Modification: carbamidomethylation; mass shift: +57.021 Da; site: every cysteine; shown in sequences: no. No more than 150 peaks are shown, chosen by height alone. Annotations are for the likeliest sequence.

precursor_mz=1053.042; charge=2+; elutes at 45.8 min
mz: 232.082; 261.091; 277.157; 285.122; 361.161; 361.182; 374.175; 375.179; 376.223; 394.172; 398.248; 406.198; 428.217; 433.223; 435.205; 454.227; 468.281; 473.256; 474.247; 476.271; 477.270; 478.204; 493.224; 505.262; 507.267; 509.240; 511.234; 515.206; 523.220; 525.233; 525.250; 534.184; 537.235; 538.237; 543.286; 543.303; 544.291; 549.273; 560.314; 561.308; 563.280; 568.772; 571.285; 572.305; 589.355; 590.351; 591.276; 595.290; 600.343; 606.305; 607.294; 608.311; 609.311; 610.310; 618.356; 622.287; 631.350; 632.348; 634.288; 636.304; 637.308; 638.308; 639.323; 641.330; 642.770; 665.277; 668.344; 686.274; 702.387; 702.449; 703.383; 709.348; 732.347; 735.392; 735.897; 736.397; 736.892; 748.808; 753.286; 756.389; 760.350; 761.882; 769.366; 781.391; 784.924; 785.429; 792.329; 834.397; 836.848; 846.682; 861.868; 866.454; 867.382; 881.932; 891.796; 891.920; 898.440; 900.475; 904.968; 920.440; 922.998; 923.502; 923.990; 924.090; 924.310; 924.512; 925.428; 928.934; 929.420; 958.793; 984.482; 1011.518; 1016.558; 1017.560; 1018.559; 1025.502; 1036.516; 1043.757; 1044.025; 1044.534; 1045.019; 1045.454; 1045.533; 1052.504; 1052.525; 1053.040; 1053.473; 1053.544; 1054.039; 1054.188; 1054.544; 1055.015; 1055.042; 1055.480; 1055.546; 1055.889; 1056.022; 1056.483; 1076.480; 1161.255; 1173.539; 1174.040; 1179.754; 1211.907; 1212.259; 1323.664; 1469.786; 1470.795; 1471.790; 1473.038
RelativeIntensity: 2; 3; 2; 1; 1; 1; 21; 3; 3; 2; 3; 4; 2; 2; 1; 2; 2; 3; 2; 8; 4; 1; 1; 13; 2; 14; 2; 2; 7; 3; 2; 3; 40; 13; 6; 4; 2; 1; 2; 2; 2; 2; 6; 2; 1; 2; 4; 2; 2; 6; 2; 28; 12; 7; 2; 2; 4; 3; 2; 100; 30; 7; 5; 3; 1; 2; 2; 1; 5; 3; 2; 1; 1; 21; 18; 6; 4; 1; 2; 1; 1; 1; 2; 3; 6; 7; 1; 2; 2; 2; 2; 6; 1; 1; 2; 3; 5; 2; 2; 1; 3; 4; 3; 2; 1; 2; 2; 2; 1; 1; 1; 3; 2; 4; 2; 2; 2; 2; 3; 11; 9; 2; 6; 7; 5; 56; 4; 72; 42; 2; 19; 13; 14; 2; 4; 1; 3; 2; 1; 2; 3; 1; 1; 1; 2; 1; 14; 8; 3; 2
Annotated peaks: 476.271 y4; 589.355 y5 +I; 702.449 y6 +I; 1016.558 y9 +AQD; 1469.786 y13; 735.392 y13²⁺; 784.924 y14²⁺ +V; 866.454 y15²⁺ +Y; 922.998 y16²⁺ +L; 261.091 b2 +ME; 374.175 b3 +L; 537.235 b4 +Y; 636.304 b5 +V; 509.240 a4; 608.311 a5; 1044.025 precursor-H2O²⁺; 1044.534 precursor-NH3²⁺; 1053.040 precursor²⁺; 376.223 internal LYV; 406.198 internal ELY; 454.227 internal PENI; 505.262 internal ELYV; 375.179 b3 iso1; 477.270 y4 iso1; 538.237 b4 iso1; 609.311 a5 iso1; 610.310 a5 iso2; 637.308 b5 iso1; 638.308 b5 iso2; 735.897 y13²⁺ iso1; 736.397 y13²⁺ iso2; 736.892 y13²⁺ iso3; 785.429 y14²⁺ iso1; 923.502 y16²⁺ iso1; 1053.544 precursor²⁺ iso1; 1054.039 precursor²⁺ iso2; 1054.544 precursor²⁺ iso3; 1470.795 y13 iso1; 1471.790 y13 iso2
Proposed peptide: MELYVPENIAQDIIEISK
Match confidence: 90%
Modified residues: none; Elemental formula: C94H153N21O31S; Theoretical neutral mass: 2104.0762 Da; Share of listed intensity explained: 68%; Cleavages seen: 8 of 17; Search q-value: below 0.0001; Precursor neutral mass: 2104.069 Da; Residues the ladder does not order: M1-E2, P6-I9, A10-D12, E15-K18

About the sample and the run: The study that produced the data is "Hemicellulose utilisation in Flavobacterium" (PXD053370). The sample is from Flavobacterium sp. F52. Sample conditions: strain: DSM2064 (UW101); material: whole cells; medium: minimal A medium with glucose. The digestion used trypsin. Note that the instrument was Orbitrap Fusion.